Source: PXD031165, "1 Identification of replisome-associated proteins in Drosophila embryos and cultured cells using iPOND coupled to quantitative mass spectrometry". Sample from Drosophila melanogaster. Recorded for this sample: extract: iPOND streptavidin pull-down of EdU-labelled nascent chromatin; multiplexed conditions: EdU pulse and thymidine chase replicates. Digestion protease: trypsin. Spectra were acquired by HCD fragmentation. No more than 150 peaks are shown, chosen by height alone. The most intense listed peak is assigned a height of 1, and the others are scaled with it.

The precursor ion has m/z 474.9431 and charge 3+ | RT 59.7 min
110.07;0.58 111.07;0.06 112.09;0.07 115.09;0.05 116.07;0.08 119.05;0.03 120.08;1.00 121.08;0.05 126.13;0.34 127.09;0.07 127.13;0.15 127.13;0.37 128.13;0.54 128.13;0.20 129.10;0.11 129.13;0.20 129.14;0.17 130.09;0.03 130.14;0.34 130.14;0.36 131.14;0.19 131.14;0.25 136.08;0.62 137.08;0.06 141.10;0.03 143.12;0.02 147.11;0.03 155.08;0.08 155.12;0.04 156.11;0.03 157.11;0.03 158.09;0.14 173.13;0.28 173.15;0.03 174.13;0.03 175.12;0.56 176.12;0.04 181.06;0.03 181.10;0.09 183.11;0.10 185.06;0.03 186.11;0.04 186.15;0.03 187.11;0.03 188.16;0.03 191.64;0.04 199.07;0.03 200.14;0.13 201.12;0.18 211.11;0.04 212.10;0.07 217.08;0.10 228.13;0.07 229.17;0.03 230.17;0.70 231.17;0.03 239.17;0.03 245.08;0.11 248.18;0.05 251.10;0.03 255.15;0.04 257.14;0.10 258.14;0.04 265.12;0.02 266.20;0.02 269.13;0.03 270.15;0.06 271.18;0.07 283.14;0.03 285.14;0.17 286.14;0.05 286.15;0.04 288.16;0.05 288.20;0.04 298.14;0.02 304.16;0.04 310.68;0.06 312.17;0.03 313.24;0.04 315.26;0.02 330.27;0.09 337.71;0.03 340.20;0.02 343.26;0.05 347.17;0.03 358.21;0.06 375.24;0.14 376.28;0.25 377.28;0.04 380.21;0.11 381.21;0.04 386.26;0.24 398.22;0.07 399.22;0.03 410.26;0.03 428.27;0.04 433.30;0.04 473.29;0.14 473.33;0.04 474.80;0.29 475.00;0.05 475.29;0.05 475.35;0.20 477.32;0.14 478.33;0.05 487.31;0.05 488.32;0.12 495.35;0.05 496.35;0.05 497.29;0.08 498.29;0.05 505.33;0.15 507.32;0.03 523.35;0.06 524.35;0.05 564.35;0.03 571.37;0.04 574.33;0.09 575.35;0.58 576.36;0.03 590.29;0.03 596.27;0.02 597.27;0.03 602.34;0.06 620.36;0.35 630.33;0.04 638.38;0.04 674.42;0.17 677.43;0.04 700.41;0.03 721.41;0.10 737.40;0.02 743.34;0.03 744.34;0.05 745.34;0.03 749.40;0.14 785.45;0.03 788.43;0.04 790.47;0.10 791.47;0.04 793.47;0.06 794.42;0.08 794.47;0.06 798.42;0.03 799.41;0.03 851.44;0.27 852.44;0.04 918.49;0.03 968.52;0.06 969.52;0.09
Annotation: y1 +R (175.12) | y2 +L (288.20) | y3 +S (375.24) | y4 +L (488.32) | y5 +S (575.35) | y6 +V (674.42) | y8 +DE (918.49) | y9^2 +K[TMT6plex] (638.38) | b2 +FK[TMT6plex] (505.33) | b3 +D (620.36) | b3^2 (310.68) | b4 +E (749.40) | y1-18 (157.11) | y1-17 (158.09) | y2-17 (271.18) | y3-17 (358.21) | y7-18 (785.45) | a4 (721.41) | SLS-18 internal (270.15) | SLS internal (288.16) | K[TMT6plex]DE internal (602.34) | imm R-17 (112.09) | imm F (120.08) | tag ion (230.17) | tag reporter (126.13) | tag reporter (127.13) | tag reporter (127.13) | tag reporter (128.13) | tag reporter (128.13) | tag reporter (129.13) | tag reporter (129.14) | tag reporter (130.14) | tag reporter (130.14) | tag reporter (131.14) | tag reporter (131.14) | imm F M+1 (121.08) | y1 M+1 (176.12) | tag ion M+1 (231.17) | y5 M+1 (576.36)
Assignment: FK[TMT6plex]DEVSLSLR - 99%
Mods: a TMT 6/10/11-plex tag on K2
Chemical formula: C61[13C]4H108N15[15N]O19
Monoisotopic mass: 1421.8081 Da
Share of listed intensity explained: 50%
Bond coverage: 9 of 9
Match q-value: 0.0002
Source protein: La protein homolog (La, P40796)
Protein positions: 328-337
Precursor neutral mass: 1421.807 Da
Order taken from the database: none